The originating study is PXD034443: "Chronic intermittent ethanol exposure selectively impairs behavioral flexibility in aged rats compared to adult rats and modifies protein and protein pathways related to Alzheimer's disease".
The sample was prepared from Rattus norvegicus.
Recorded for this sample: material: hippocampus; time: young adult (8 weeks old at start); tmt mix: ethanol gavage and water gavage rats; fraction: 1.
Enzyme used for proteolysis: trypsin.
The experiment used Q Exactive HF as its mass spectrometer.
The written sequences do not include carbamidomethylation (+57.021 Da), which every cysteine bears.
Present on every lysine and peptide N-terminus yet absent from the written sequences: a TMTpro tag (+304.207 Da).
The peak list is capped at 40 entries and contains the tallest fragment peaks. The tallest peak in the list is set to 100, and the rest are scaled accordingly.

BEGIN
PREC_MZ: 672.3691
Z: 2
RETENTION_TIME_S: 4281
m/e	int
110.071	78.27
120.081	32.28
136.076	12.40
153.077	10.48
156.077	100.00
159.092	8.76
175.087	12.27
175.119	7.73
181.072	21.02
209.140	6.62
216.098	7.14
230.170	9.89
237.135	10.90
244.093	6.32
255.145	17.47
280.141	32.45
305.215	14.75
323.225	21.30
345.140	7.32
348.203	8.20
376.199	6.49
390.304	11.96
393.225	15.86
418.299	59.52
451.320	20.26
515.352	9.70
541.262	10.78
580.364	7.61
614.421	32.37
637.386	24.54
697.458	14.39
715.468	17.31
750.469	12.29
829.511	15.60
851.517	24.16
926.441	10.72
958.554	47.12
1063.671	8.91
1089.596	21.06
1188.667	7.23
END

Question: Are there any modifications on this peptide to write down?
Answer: No modification to report.

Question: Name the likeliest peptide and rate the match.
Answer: {"LPVTNEMVH": 0.99}

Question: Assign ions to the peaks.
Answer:
110.071	Imm-H
156.077	y1
216.098	internal-TN
237.135	y2-H2O
244.093	internal-NE
255.145	y2
305.215	whole tag
345.140	internal-TNE
390.304	a1
418.299	b1
515.352	b2
541.262	internal-PVTNE
614.421	b3
697.458	b4-H2O
715.468	b4
829.511	b5
926.441	y8
958.554	b6
1089.596	b7
1188.667	b8